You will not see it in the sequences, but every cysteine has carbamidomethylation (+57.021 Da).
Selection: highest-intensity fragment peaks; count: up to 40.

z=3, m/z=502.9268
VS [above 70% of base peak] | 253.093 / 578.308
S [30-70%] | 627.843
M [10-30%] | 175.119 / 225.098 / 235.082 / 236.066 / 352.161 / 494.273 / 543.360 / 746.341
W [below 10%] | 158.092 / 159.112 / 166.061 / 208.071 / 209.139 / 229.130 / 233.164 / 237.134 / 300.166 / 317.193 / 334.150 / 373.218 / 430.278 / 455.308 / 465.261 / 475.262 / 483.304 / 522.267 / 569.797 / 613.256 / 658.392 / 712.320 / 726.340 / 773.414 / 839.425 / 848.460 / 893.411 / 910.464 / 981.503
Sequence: DHVPERDDLIAAR [confident]
Monoisotopic mass: 1505.7587 Da
Error: -0.1 ppm
Matched intensity: 79%
Bonds covered: 9 of 12
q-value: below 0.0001
Protein: Amidase family protein (SPO2583, Q5LQB0)
Protein's organism: Ruegeria pomeroyi
Order not fixed by the main ion series: D1-H2, P4-E5
Assignments:
- 578.31: y10^2
- 253.09: b2
- 627.84: y11^2
- 175.12: y1
- 352.16: b3
- 225.10: a2
- 235.08: b2-H2O
- 543.36: y5
- 613.26: int(PERDD)
- 465.26: y8^2
- 569.80: y10-NH3^2
- 209.14: int(HV-CO)
- 317.19: y3
- 158.09: y1-NH3
- 430.28: y4
- 334.15: b3-H2O
- 773.41: y7
- 300.17: y3-NH3
- 658.39: y6
- 726.34: int(PERDDL)
- 229.13: y2-NH3
- 237.13: int(HV)

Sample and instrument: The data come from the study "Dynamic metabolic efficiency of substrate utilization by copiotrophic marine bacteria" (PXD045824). Organisms in this study: Alteromonas macleodii and Ruegeria pomeroyi DSS-3. Experimental condition: strain: DSS-3; material: cells; medium: acetate. Protease for the digest: trypsin. The measurements were made on Orbitrap Fusion.